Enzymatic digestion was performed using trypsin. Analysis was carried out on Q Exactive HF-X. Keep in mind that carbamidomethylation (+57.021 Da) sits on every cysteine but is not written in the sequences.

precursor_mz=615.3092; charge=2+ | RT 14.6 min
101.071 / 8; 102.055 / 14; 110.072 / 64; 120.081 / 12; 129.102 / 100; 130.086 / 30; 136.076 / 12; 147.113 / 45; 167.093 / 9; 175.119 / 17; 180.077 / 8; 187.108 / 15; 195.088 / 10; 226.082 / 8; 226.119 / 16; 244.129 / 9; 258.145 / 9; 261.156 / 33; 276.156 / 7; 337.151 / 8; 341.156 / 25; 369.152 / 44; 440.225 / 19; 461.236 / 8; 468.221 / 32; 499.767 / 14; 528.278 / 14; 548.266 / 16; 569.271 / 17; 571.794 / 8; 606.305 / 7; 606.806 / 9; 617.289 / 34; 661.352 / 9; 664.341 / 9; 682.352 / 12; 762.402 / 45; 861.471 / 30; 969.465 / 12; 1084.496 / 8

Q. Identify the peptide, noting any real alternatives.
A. SSGHVTLSAENK
Match probability: 99%
Close rivals: none found

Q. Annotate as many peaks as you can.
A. 147.113 is y(1) | 261.156 is y(2) | 461.236 is y(4) | 548.266 is y(5) | 661.352 is y(6) | 762.402 is y(7) | 861.471 is y(8) | 499.767 is y(9)^2 | 528.278 is y(10)^2 | 571.794 is y(11)^2 | 369.152 is b(4) | 468.221 is b(5) | 569.271 is b(6) | 682.352 is b(7) | 969.465 is b(10) | 129.102 is y(1)-18 | 130.086 is y(1)-17 | 244.129 is y(2)-17 | 664.341 is b(7)-18 | 341.156 is a(4) | 440.225 is a(5) | 606.305 is precursor-18^2 | 167.093 is GH-28 internal | 195.088 is GH internal | 102.055 is imm E | 110.072 is imm H | 606.806 is precursor-18^2 13C